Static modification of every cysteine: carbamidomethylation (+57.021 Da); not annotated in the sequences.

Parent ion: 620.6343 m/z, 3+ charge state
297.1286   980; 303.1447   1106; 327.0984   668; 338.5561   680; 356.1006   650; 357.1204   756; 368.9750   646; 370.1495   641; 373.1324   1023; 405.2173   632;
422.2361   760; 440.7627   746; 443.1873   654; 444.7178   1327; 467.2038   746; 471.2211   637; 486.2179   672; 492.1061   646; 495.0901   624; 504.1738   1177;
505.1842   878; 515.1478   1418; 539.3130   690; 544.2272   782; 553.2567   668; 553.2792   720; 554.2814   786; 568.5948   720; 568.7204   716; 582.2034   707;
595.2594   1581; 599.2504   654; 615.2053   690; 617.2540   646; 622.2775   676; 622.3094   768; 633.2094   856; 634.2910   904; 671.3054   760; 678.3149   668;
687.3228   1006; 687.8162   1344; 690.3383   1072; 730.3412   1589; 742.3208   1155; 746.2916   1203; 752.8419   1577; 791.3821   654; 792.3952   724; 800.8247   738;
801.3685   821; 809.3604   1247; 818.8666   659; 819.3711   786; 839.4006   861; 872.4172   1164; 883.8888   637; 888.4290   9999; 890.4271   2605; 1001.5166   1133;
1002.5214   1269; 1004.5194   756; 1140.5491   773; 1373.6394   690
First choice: LLEMNEELPTHMQFK
Confidence: almost certain, 99%
Mass error: -7.9 ppm | Matched intensity: 45% | Observed mass: 1858.881 Da
Peak labels:
m/z 370.15: internal THM
m/z 373.13: internal NEE
m/z 405.22: y3-NH3+
m/z 422.24: y3+
m/z 444.72: y7++
m/z 467.20: internal PTHM
m/z 486.22: internal NEEL
m/z 504.17: internal EMNE
m/z 544.23: internal HMQF
m/z 553.28: y4+
m/z 595.26: internal PTHMQ
m/z 678.31: y11-H2O++
m/z 687.32: y11++
m/z 690.34: y5+
m/z 730.34: b6+
m/z 752.84: y12++
m/z 791.38: y6+
m/z 888.43: y7+
m/z 1001.52: y8+
m/z 1002.52: y8+ M+1
m/z 1373.64: y11+

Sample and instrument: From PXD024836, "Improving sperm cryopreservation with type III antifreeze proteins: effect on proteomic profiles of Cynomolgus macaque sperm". Sample conditions: organism: Macaca fascicularis; material: sperm. Digest: trypsin. Instrument used: timsTOF Pro.